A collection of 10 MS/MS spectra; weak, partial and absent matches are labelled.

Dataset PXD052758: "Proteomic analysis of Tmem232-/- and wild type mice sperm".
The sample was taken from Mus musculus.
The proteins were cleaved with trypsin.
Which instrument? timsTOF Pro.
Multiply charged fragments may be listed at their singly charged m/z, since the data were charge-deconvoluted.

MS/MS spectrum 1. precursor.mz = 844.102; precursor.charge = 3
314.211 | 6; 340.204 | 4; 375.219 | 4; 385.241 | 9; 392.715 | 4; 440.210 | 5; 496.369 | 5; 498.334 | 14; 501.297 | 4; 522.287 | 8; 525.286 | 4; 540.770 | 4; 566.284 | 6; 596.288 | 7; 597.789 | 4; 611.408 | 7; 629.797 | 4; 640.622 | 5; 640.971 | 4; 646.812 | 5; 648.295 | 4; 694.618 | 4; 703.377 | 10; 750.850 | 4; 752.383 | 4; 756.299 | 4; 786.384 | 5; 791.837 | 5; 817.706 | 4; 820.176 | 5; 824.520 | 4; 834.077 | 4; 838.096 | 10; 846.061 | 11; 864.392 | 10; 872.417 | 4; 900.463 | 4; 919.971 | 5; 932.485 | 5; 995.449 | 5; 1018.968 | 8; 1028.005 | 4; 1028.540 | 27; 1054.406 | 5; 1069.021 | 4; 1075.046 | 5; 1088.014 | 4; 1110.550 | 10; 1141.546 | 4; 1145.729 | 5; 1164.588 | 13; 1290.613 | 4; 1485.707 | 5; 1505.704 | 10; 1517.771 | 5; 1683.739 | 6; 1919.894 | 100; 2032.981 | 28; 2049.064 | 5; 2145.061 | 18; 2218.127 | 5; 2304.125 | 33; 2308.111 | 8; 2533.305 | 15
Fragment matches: y3 375.219, y4 522.287, y10 1164.588, y13 1485.707, y17 1919.894, y18 2032.981, y21 2304.125, b3 314.211, b4 385.241, b5 498.334, b6 611.408, b14²⁺ 752.383, prec-H2O³⁺ 838.096
Leading candidate: LLSALLPAEHC(triox)GIHTGSLFFIDK, 35%

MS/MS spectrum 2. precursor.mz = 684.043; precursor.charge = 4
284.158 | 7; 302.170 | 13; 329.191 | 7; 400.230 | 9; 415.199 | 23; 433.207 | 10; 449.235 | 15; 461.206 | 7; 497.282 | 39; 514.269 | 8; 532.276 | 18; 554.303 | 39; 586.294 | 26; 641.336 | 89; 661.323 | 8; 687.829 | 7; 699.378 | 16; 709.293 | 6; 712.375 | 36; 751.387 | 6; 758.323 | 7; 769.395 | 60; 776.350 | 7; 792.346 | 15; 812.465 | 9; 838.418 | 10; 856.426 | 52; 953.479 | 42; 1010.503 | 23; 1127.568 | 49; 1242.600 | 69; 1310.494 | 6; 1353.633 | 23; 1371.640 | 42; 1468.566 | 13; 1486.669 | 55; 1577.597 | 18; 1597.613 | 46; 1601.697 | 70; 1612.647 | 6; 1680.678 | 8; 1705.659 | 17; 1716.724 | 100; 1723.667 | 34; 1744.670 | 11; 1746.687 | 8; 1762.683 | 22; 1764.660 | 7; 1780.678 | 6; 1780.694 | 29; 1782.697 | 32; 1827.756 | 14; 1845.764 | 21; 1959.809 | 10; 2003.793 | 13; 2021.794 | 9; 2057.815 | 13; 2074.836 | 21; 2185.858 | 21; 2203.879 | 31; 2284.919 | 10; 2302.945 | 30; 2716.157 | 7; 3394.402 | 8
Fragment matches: y3 449.235, y4 586.294, y5 699.378, y6 812.465, y9 1127.568, y10 1242.600, y11 1371.640, y12 1486.669, y13 1601.697, y14 1716.724, y15 1827.756, y18 2185.858, b3 302.170, b7 792.346, b20 2284.919, y11-H2O 1353.633, b3-H2O 284.158
Leading candidate: SLTM(ox)VEDNE(-h2o)DDDEDGEELLHHHR, 25%; else SLTM(ox)VEDNED(-h2o)DDEDGEELLHHHR, 15%; else SLTM(ox)VE(-h2o)DNEDDDEDGEELLHHHR, 15%; else SLTM(ox)VEDNEDD(-h2o)DEDGEELLHHHR, 10%
Same sequence; the site is what is uncertain.

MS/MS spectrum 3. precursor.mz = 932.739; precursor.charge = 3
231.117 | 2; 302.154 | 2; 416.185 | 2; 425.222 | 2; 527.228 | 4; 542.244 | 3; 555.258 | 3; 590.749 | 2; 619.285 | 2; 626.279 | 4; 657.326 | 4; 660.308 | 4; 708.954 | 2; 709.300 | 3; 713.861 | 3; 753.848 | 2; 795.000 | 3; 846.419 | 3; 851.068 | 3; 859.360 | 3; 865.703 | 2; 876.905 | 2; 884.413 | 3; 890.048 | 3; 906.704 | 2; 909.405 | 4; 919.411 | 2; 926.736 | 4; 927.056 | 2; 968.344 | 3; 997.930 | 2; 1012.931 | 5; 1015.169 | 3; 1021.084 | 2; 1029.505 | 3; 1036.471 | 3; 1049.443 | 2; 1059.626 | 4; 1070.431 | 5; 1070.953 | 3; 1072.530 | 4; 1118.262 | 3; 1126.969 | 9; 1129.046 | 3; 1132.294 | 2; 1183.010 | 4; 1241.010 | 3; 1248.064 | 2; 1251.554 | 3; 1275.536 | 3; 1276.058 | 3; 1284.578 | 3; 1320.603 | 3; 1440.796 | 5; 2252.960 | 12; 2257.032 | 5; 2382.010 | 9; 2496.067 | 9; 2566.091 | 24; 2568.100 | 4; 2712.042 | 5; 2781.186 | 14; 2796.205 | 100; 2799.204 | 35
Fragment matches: y11²⁺ 660.308, y17²⁺ 1012.931, y18²⁺ 1070.431, y19 2252.960, y19²⁺ 1126.969, y22 2566.091, b2 231.117, b3 302.154, b6 657.326, b5-NH3 527.228, prec-H2O³⁺ 926.736, prec-NH3³⁺ 927.056, prec 2796.205
Leading candidate: MVANQLDNC(cam)MN(deam)GQMVEHLMDSVMK, 45%; else MVANQLDN(deam)C(cam)MNGQMVEHLMDSVMK, 10%
Same sequence; the site is what is uncertain.

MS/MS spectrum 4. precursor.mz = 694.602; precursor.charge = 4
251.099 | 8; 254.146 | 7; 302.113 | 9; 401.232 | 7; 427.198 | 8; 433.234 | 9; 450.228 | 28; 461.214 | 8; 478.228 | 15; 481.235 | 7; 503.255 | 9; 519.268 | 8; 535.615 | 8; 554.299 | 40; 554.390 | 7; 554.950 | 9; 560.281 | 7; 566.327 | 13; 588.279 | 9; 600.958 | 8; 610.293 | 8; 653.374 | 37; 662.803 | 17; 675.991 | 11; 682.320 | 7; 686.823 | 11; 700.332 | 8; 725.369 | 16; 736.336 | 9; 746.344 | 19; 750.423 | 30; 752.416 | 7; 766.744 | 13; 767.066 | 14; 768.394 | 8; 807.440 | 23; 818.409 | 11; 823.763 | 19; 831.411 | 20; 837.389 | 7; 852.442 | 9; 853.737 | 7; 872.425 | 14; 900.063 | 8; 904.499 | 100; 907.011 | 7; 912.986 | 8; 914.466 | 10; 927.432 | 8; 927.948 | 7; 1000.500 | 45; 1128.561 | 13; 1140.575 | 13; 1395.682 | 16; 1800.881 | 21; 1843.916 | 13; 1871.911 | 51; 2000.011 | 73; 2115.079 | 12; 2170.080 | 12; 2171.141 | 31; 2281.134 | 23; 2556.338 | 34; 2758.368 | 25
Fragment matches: y6 554.299, y7 653.374, y8 750.423, y9 807.440, y10 904.499, y16²⁺ 746.344, y18²⁺ 831.411, y22 2000.011, y22²⁺ 1000.500, y24 2170.080, y28³⁺ 852.442, b5 478.228, b18²⁺ 872.425, b19 1800.881, b20 1871.911, y20-H2O²⁺ 914.466, y25-NH3 2281.134, y25-H2O²⁺ 1140.575, b6-H2O 588.279, b20-H2O²⁺ 927.432, b20-NH3²⁺ 927.948
Leading candidate: GYSGLQGLPGLAGLHGDQGAPGPVGPAGPR + a sodium ion in place of a proton (+21.982 Da) (site open), 40%

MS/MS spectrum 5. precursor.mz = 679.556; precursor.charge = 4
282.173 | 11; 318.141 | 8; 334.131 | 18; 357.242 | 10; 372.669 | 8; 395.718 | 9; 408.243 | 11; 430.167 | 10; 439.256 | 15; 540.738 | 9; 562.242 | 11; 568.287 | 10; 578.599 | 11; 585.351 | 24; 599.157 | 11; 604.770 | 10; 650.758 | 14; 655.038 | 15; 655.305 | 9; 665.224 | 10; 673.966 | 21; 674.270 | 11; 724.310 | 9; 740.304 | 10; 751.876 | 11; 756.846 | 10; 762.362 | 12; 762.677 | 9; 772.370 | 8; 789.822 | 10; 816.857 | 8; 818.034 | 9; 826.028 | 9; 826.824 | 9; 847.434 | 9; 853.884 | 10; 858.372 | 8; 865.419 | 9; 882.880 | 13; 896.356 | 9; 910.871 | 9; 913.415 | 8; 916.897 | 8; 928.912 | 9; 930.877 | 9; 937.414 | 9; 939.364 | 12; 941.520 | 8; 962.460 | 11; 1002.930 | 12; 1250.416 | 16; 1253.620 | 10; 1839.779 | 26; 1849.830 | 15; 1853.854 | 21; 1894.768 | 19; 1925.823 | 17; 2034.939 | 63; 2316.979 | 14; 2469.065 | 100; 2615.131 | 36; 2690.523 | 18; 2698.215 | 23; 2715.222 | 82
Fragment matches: none made
Leading candidate: unknown

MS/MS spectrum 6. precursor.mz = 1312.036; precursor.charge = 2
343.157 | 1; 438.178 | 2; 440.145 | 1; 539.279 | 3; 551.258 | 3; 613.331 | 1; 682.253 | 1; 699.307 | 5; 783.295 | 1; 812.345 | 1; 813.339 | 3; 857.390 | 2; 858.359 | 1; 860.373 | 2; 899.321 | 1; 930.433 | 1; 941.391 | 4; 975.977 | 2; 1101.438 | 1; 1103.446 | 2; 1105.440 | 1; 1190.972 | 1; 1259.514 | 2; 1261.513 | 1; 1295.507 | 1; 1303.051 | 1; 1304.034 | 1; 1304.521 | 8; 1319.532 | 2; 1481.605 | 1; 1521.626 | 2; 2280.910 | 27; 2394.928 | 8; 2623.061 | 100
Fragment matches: y3 438.178, y4 551.258, y6 812.345, y7 941.391, y19 2280.910, y20 2394.928, b3 343.157, b5 539.279, b6 699.307, b8 857.390, b10 1103.446, b13 1481.605, prec-H2O²⁺ 1303.051, prec 2623.061
Leading candidate: N(deam)LNPVC(cam)GTDMNTYSNEC(cam)TLC(cam)MK, 85%; else NLN(deam)PVC(cam)GTDMNTYSNEC(cam)TLC(cam)MK, 10%
Same sequence; the site is what is uncertain.

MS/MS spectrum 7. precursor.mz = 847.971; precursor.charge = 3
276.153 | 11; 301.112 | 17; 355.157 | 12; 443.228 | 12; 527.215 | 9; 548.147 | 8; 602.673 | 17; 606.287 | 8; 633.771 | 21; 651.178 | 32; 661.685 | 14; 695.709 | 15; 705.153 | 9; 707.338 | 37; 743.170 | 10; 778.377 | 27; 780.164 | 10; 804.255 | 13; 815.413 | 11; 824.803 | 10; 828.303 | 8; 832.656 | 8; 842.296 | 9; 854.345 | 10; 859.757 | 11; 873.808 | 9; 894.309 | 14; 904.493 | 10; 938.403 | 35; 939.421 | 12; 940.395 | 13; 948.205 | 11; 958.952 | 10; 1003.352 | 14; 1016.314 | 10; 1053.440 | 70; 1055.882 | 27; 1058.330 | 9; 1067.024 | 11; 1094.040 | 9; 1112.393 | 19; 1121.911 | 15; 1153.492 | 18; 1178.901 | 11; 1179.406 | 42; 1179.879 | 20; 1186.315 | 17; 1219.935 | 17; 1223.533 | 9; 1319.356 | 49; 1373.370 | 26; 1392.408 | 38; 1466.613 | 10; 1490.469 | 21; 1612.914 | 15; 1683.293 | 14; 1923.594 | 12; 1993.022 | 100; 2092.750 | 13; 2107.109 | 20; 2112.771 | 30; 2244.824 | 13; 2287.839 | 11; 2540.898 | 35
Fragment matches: y2 276.153, y5 606.287, y6 707.338, y7 778.377, y8 938.403, y9 1053.440, y9²⁺ 527.215, y11 1223.533, y13 1466.613, y18²⁺ 1055.882, y20²⁺ 1178.901, b3 301.112, b11 1319.356, y17-H2O²⁺ 1003.352, y18-H2O 2092.750, y19-H2O²⁺ 1112.393, b12-NH3 1373.370, prec-NH3³⁺ 842.296
Leading candidate: NADMSEDM(ox)QQDAVDC(cam)ATQAMEK with a calcium ion in place of two protons (+37.947 Da); the site is not settled, 85%

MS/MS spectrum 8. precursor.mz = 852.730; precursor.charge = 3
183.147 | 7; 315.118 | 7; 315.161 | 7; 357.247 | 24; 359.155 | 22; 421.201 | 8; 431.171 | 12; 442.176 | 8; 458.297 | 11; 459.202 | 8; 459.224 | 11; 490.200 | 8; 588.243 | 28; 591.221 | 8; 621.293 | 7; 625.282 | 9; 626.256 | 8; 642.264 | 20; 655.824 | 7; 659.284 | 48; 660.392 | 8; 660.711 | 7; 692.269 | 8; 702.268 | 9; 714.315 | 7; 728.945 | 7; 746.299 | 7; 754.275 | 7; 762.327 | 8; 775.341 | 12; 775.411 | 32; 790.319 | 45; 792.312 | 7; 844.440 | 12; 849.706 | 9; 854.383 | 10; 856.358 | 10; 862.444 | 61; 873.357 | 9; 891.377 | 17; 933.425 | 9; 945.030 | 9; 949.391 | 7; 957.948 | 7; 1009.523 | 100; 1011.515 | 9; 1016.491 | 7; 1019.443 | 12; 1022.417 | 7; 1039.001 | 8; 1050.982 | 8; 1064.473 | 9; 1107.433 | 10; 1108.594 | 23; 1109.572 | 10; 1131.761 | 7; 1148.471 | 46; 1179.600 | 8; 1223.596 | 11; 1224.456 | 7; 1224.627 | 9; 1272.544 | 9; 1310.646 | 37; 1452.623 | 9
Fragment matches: none made
Leading candidate: unknown

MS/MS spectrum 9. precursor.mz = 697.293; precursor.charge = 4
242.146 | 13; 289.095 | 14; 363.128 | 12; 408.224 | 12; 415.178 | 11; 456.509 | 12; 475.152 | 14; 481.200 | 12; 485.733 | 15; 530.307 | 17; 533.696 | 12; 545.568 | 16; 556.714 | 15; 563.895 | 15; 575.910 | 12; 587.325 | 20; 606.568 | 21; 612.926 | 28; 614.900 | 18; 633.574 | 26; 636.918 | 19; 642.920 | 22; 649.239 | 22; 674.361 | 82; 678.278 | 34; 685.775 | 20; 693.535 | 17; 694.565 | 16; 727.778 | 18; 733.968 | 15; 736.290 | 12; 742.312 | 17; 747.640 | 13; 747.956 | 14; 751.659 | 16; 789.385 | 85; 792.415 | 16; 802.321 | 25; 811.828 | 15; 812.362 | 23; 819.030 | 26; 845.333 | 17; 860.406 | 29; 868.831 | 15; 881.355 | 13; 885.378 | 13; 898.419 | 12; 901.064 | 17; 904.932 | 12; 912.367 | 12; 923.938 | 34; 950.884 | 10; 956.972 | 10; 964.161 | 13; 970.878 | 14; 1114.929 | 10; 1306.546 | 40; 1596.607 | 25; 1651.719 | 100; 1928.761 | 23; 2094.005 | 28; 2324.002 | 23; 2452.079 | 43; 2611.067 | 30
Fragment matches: none made
Leading candidate: unknown

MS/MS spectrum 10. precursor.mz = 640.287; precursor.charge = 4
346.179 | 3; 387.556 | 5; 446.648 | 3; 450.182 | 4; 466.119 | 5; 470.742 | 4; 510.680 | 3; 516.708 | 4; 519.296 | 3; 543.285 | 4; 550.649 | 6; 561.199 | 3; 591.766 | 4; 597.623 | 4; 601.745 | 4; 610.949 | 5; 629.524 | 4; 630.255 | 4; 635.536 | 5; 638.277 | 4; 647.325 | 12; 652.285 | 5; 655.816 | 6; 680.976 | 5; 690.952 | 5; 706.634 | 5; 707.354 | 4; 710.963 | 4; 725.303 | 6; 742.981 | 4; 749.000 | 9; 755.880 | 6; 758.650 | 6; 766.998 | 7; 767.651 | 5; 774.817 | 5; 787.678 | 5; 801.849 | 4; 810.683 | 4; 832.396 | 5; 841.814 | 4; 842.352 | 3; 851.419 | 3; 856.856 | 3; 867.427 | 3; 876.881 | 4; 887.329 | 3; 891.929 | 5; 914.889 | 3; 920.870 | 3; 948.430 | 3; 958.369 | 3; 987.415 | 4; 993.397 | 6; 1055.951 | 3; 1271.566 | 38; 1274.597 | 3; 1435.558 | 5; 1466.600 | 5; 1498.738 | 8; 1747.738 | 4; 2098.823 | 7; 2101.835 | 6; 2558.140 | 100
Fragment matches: none made
Leading candidate: not identified